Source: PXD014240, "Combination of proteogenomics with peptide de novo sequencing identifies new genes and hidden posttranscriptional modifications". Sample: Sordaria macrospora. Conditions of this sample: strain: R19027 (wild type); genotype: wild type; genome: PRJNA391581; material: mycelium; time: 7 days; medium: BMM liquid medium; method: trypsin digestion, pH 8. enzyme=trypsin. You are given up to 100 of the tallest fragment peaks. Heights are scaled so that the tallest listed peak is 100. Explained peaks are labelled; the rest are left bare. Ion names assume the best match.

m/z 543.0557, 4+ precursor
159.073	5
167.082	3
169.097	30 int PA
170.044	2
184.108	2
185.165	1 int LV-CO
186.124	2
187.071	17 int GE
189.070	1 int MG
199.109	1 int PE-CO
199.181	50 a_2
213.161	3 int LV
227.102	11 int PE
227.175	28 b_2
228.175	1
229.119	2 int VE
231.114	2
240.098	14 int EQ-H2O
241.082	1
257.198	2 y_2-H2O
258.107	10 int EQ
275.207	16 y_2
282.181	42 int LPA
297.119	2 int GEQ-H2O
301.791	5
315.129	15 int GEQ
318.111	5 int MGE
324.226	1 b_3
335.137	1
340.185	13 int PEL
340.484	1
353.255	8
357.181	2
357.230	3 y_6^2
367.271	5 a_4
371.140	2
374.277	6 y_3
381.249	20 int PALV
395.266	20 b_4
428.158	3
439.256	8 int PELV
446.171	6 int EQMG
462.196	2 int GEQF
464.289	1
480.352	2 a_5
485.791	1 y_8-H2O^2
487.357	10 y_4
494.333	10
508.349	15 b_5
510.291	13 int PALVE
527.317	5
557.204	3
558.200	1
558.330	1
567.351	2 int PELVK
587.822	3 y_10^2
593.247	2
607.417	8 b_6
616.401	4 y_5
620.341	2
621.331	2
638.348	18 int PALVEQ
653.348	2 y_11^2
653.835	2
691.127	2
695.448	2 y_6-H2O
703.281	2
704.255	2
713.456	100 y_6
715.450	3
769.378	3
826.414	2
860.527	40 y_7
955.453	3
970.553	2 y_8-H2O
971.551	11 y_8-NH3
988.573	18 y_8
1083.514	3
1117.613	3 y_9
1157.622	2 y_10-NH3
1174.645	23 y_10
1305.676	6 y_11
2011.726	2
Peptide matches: {"ILPALVEQMGEQFPELVKK": "99%"}
Modifications: none | Monoisotopic mass: 2168.1915 Da | Error: +1.0 ppm | Share of listed intensity explained: 87% | Bonds covered: 15 of 18 | From protein: Alanine--tRNA ligase (ALA1, A0A8S8ZG11) | Location: 494-512 | Taxon: Sordaria macrospora | Neutral mass: 2168.194 Da | Stretches of unproven order: E7-Q8